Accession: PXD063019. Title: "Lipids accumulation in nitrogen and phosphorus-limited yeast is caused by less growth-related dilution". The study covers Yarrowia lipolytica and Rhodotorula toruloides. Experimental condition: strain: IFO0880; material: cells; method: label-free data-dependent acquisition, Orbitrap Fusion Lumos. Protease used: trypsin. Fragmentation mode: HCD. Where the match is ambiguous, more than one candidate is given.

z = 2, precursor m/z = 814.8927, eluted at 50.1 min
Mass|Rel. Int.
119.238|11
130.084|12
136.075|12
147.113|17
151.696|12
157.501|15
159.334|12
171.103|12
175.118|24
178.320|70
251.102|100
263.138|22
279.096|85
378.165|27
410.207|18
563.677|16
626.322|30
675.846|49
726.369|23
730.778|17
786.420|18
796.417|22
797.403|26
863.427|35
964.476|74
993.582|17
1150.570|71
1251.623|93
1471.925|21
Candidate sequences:
- DYVTSVTHYSESIK (prob. 0.99)
Modifications: none
Formula: C72H109N17O26
Precursor mass error: -1.3 ppm
Share of listed intensity explained: 68%
Cleavages seen: 7 of 13
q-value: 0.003
Cleavage: one end was not made by the enzyme
Order not shown by the fragments: D1-Y2, S5-V6, Y9-I13
Fragment matches: 130.084 [y1-NH3+]; 136.075 [imm Y]; 147.113 [y1+]; 251.102 [a2+]; 263.138 [internal-YV]; 279.096 [b2+]; 378.165 [b3+]; 626.322 [y11++]; 675.846 [y12++]; 726.369 [y6+]; 863.427 [y7+]; 964.476 [y8+]; 1150.570 [y10+]; 1251.623 [y11+]